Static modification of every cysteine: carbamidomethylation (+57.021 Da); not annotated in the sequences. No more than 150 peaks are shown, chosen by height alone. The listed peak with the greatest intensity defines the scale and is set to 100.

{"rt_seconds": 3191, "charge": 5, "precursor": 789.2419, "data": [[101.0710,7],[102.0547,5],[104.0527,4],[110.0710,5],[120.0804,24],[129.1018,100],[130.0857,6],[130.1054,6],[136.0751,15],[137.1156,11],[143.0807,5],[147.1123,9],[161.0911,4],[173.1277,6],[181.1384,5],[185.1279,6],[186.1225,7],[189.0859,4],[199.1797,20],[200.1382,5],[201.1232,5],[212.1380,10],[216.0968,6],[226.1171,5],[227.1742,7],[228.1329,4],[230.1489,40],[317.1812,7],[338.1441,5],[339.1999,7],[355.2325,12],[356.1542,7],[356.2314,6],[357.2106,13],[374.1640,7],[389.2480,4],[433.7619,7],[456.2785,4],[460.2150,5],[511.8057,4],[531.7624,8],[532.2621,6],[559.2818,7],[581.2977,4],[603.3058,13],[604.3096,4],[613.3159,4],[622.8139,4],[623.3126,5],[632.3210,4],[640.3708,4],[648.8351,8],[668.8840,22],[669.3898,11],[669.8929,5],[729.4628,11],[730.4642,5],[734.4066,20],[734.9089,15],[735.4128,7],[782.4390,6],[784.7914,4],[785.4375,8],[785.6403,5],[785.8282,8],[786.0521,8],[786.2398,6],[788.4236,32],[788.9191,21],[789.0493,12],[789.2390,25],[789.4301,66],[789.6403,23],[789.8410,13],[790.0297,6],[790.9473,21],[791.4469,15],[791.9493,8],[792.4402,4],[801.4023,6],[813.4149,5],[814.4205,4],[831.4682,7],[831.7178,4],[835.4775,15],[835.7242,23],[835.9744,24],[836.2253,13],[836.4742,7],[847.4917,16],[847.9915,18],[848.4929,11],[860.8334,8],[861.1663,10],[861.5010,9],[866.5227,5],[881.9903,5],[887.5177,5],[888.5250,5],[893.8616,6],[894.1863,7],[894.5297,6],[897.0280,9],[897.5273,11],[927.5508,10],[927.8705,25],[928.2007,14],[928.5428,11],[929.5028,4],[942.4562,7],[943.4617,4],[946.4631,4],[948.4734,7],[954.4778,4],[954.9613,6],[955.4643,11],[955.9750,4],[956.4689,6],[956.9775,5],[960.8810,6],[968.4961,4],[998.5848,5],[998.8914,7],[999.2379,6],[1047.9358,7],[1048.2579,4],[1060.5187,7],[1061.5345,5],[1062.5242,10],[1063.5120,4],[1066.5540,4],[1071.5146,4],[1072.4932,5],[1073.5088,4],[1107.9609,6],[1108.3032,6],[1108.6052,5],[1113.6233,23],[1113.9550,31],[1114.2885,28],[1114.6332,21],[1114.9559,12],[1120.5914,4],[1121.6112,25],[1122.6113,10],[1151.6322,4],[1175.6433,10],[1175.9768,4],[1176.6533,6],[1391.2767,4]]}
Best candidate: TKSTGGAPTFNVTVTKTDKTLVLLMGKEGVHGGLINKK with an M+1 precursor
Probability: 90%
Modified residues: none; Chemical formula: C174H298N48O53S; Intensity explained: 46%; Bonds covered: 21 of 37; Taxon: Homo sapiens; Residues whose order the peaks leave open: T1-K2, T4-A7, P8-T9, T15-L21, G29-V30, G32-I35, N36-K37
Peak labels: y1 +K 147.1123, y3 +NK 389.2480, y7 729.4628, y8 +H 866.5227, y8(2+) 433.7619, y10(2+) +GV 511.8057, y11 +E 1151.6322, y12(2+) +K 640.3708, y13(2+) +G 668.8840, y14(2+) +M 734.4066, y15(2+) +L 790.9473, y16(2+) +L 847.4917, y17(2+) +V 897.0280, y24(3+) 860.8334, y25(3+) +V 893.8616, y26(3+) +T 927.5508, y28(3+) +NV 998.5848, y31(3+) +PTF 1113.6233, b2 +TK 230.1489, b3 +S 317.1812, b7 603.3058, b9 +PT 801.4023, b10 +F 948.4734, b11 +N 1062.5242, b11(2+) 531.7624, b12(2+) +V 581.2977, y1-H2O 129.1018, y1-NH3 130.0857, y15-NH3(2+) 782.4390, y17-NH3(2+) 888.5250, b2-H2O 212.1380, b13-H2O(2+) 622.8139, b13-NH3(2+) 623.3126, b21-NH3(2+) 1066.5540, parent-H2O(5+) 785.4375, parent-NH3(5+) 785.6403, int. TGG 216.0968, int. GAP 226.1171, int. GGL 228.1329, int. PTFN 460.2150, int. PTFNV 559.2818, E immonium 102.0547, M immonium 104.0527, H immonium 110.0710, F immonium 120.0804, y1-H2O+i 130.1054, b11(2+)+i 532.2621, b7+i 604.3096, y13(2+)+i 669.3898, y13(2+)+2i 669.8929, y7+i 730.4642, y14(2+)+i 734.9089, y14(2+)+2i 735.4128, y15(2+)+i 791.4469, y15(2+)+2i 791.9493, y16(2+)+i 847.9915, y16(2+)+2i 848.4929, y24(3+)+i 861.1663, y24(3+)+2i 861.5010, y17(2+)+i 897.5273, y31(3+)+i 1113.9550, y31(3+)+2i 1114.2885

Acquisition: organism=Homo sapiens. Experimental condition: material: cell lysate; method: SILAC, Q Exactive; silac pair: MCF-10A vs MCF-7. Digestion was done with trypsin. Peptide fragmentation: HCD.